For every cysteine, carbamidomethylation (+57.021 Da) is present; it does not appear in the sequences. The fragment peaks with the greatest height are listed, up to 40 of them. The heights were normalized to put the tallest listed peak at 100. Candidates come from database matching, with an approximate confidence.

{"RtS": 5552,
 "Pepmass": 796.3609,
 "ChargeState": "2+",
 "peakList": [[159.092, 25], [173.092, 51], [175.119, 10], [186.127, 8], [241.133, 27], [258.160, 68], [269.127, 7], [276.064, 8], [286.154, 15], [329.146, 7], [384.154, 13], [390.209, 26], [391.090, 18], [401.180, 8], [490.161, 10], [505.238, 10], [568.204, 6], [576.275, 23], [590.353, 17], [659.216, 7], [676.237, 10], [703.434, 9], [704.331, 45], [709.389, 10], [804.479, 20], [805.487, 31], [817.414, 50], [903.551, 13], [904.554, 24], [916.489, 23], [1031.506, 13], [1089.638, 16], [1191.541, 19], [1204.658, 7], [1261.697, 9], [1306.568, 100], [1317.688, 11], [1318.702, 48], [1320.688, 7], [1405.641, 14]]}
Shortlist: {"WVDCDVIQADGGTR": "99%"}
Mods: only the fixed ones; Molecular formula: C66H102N20O24S; Backbone bonds with an ion: 11 of 13; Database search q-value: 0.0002; Observed mass: 1590.707 Da
Fragment annotation: 159.092 imm(W) | 175.119 y1 | 258.160 a2 | 276.064 internal-DC | 286.154 b2 | 390.209 y4 | 391.090 internal-DCD | 401.180 b3 | 490.161 internal-VDCD | 505.238 y5 | 576.275 y6 | 676.237 b5 | 704.331 y7 | 817.414 y8 | 916.489 y9 | 1031.506 y10 | 1191.541 y11 | 1306.568 y12 | 1405.641 y13

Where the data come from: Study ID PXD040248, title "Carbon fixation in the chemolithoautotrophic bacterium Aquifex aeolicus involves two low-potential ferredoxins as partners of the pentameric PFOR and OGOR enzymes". Taxonomy: Aquifex aeolicus. Conditions of this sample: strain: VF5; material: cells; medium: SME mineral medium with thiosulfate under H2/CO2; time: late exponential phase; extract: total protein extract (5% SDS), S-Trap digestion. The proteins were cleaved with trypsin. How were the spectra acquired? On Q Exactive, using HCD.